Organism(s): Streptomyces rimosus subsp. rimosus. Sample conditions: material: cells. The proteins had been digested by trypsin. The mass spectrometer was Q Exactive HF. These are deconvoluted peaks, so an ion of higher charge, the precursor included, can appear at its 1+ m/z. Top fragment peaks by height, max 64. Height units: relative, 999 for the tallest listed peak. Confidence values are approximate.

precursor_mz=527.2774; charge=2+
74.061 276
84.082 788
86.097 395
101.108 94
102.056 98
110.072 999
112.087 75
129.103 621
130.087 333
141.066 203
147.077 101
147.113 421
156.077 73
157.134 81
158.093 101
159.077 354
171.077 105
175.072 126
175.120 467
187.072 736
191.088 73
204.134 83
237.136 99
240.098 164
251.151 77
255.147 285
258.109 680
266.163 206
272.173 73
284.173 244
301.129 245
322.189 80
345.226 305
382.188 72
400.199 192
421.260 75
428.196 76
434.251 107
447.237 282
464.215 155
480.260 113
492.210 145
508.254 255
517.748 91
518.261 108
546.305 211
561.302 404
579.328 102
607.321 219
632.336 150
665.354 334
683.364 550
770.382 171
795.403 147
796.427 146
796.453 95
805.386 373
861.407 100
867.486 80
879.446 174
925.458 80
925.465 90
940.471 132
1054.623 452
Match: GEALHVYHK
Conf.: very high
Could also be: -
Molecular formula: C48H72N14O13
Precursor mass error: -0.1 ppm
Explained intensity: 62%
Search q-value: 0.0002
Protein: OtcR (otcR, A0A0C5CMX1)
Taxon: Streptomyces rimosus
Fragment annotation:
mz,ion
110.072,immonium H
84.082,immonium K-NH3
187.072,b2
258.109,b3
129.103,y1-H2O
683.364,y5
147.113,y1
86.097,immonium L/I
159.077,a2
130.087,y1-NH3
447.237,y3
508.254,b5
301.129,internal YH
284.173,y2
607.321,b6
546.305,y4
266.163,y2-H2O
400.199,internal HVY
770.382,b7
240.098,b3-H2O
480.260,a5
434.251,y7^2+
579.328,a6
237.136,internal HV
102.056,immonium E
796.453,y6
101.108,immonium K
867.486,y7
322.189,internal ALH
251.151,internal LH
421.260,internal ALHV